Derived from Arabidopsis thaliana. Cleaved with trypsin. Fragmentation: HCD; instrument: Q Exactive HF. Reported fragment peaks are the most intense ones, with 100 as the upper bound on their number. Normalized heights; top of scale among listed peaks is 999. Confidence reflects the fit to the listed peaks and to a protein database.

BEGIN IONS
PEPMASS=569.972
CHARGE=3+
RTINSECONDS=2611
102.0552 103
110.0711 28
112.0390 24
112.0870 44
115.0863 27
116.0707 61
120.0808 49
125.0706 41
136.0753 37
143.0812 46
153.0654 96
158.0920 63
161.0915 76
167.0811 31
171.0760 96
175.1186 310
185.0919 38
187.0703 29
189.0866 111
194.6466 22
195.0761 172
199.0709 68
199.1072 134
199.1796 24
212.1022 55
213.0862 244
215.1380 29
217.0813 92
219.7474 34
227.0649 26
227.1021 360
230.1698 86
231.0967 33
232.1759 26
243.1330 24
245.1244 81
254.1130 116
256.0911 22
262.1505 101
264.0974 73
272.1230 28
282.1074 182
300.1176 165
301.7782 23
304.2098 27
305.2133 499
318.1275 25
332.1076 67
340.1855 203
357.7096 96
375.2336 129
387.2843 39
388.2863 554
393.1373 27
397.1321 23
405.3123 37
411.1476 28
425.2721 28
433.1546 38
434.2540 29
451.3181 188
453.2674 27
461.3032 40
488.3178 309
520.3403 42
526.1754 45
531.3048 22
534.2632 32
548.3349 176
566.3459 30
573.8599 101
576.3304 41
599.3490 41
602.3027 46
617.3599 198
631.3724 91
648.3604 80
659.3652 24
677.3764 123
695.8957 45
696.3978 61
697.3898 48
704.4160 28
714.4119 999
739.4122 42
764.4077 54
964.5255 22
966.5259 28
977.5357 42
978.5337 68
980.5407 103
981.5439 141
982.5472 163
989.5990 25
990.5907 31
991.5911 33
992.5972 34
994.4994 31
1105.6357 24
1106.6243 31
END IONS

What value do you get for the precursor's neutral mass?
Neutral mass: 1706.894 Da; formula: (m/z − 1.00728) × 3.

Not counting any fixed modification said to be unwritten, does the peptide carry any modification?
Yep: acetylation on the N-terminus and a TMTpro tag on K6.

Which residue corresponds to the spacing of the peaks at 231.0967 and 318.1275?
A gap of 87.0308 fits serine (S), residue mass 87.0320.

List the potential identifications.
1. (+42.01)-STSEDK(+304.21)PEIISR	99%

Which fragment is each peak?
175.1186 [y1], 262.1505 [y2], 375.2336 [y3], 488.3178 [y4], 617.3599 [y5], 714.4119 [y6], 357.7096 [y6++], 573.8599 [y7++], 631.3724 [y8++], 695.8957 [y9++], 739.4122 [y10++], 231.0967 [b2], 318.1275 [b3], 994.4994 [b6], 158.0920 [y1-NH3], 245.1244 [y2-NH3], 599.3490 [y5-H2O], 696.3978 [y6-H2O], 697.3898 [y6-NH3], 213.0862 [b2-H2O], 300.1176 [b3-H2O], 102.0552 [a1], 332.1076 [int(SED)], 340.1855 [int(PEI)], 433.1546 [int(TSED)], 453.2674 [int(PEII)], 659.3652 [int(EDK(+304.21)-H2O)], 677.3764 [int(EDK(+304.21))], 764.4077 [int(SEDK(+304.21))], 112.0870 [imm. R-NH3], 305.2133 [tag ion]

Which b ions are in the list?
b2, b3 and b6.